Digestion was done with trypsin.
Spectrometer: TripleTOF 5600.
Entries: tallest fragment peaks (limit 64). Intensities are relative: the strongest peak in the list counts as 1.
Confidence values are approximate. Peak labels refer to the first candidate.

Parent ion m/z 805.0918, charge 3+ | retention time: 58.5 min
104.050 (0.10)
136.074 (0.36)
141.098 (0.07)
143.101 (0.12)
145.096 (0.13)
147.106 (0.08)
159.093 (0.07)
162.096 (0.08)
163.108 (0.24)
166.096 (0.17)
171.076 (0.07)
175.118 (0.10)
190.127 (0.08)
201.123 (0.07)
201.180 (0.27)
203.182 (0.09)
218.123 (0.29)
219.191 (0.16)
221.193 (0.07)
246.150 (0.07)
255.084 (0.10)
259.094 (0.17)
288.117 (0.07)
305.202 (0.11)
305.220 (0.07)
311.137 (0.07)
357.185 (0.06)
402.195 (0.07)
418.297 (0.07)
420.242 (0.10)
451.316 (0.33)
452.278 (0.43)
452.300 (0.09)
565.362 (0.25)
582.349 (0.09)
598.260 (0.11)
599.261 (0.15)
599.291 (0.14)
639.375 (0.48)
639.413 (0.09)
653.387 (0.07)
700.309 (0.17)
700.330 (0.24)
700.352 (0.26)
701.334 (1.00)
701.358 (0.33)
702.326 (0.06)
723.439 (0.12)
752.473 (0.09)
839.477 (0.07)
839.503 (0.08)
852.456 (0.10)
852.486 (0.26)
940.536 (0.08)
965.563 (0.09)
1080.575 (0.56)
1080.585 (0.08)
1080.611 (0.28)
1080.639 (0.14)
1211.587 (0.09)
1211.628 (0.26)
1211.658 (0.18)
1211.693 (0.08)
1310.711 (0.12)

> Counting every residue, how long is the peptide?
It contains 16 residues.

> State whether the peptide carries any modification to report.
Yes. To be listed: an iTRAQ 8-plex tag on the N-terminus and an iTRAQ 8-plex tag on K16.

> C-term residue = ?
K (lysine).

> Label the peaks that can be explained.
451.316 y1 +K[iTRAQ8plex], 582.349 y2 +M, 639.375 y3 +G, 752.473 y4 +L, 839.503 y5 +S, 940.536 y6 +T, 452.278 b1 +[iTRAQ8plex]-F, 565.362 b2 +I, 723.439 b4 +TG, 852.486 b5 +E, 965.563 b6 +L, 1080.585 b7 +D, 1211.628 b8 +M, 1310.711 b9 +V, 288.117 internal TGE, 104.050 immonium M, 136.074 immonium Y

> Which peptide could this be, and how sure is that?
[iTRAQ8plex]-FITGELDMVYTSLGMK[iTRAQ8plex]
Probability correct: 0.99